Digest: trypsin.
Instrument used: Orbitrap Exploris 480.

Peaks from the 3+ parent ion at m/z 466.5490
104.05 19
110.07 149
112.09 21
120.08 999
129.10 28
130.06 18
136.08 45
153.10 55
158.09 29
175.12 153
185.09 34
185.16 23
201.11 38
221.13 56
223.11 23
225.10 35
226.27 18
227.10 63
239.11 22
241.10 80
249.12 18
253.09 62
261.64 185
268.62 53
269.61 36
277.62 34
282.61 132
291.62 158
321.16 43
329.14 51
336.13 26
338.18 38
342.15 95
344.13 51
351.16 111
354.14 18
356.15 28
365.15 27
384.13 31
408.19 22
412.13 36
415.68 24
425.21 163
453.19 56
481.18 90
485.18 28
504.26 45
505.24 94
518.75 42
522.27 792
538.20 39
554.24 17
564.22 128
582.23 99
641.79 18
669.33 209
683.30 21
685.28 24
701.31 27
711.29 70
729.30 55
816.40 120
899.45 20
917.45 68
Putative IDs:
- PMDHTFFPSYR: 0.99
Mods: none; Calculated mass: 1396.6234 Da; Error: +1.3 ppm; Intensity explained: 86%; Cleavages seen: 8 of 10; Specificity: one end was not made by the enzyme
Peaks accounted for: y1 = 175.12; y2 = 338.18; y3 = 425.21; y4 = 522.27; y4(2+) = 261.64; y5 = 669.33; y6 = 816.40; y7 = 917.45; b3 = 344.13; b4 = 481.18; b4(2+) = 241.10; b5 = 582.23; b5(2+) = 291.62; b6 = 729.30; b6(2+) = 365.15; y1-NH3 = 158.09; y2-NH3 = 321.16; y3-NH3 = 408.19; y4-H2O = 504.26; y4-NH3 = 505.24; y7-H2O = 899.45; y8-H2O(2+) = 518.75; y10-H2O(2+) = 641.79; b5-H2O = 564.22; b5-H2O(2+) = 282.61; b6-H2O = 711.29; b6-H2O(2+) = 356.15; a2 = 201.11; a4 = 453.19; a5 = 554.24; a6 = 701.31; PS internal = 185.09; TF-CO internal = 221.13; DH-CO internal = 225.10; HT internal = 239.11; TF internal = 249.12; DH internal = 253.09; DHT-H2O internal = 336.13; DHT internal = 354.14; MDH internal = 384.13; MDHT internal = 485.18; M immonium = 104.05; H immonium = 110.07; R-NH3 immonium = 112.09; F immonium = 120.08; Y immonium = 136.08